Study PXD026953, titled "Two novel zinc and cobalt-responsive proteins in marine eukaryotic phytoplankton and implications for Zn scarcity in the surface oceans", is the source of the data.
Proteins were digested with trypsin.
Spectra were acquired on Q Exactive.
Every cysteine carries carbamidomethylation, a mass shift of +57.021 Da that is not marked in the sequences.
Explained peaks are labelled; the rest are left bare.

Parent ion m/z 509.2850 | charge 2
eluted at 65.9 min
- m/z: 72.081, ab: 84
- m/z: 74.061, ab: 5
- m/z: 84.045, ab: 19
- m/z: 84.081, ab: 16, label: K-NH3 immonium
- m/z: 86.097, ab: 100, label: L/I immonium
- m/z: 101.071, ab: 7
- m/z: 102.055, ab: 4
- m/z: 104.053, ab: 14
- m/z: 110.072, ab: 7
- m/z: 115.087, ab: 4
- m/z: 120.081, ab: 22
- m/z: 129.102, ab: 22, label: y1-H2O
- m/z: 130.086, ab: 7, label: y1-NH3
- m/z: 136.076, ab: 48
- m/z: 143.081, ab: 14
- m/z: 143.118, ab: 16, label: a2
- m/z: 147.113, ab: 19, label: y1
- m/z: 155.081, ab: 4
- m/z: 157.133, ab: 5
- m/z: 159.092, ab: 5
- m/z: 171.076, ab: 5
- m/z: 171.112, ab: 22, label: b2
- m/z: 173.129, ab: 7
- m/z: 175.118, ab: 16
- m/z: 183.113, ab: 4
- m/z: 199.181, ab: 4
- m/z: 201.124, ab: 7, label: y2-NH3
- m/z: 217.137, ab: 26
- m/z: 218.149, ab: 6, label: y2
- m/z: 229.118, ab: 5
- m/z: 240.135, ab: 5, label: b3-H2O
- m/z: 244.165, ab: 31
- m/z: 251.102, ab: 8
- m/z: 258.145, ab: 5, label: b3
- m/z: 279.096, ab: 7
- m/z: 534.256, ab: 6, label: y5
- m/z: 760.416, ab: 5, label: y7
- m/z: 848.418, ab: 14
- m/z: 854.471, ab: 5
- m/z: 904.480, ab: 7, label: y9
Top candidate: IGSLISNDAK
Assignment confidence: 0.90
Modified residues: none | Formula: C43H76N12O16 | Precursor mass error: +5.1 ppm | Share of listed intensity explained: 39% | Backbone bonds with an ion: 6 of 9 | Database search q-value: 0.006 | Protein: Uncharacterized protein (THAPSDRAFT_8014, B8C858) | Location: 55-64 | Precursor neutral mass: 1016.555 Da | Order not fixed by the main ion series: S6-D8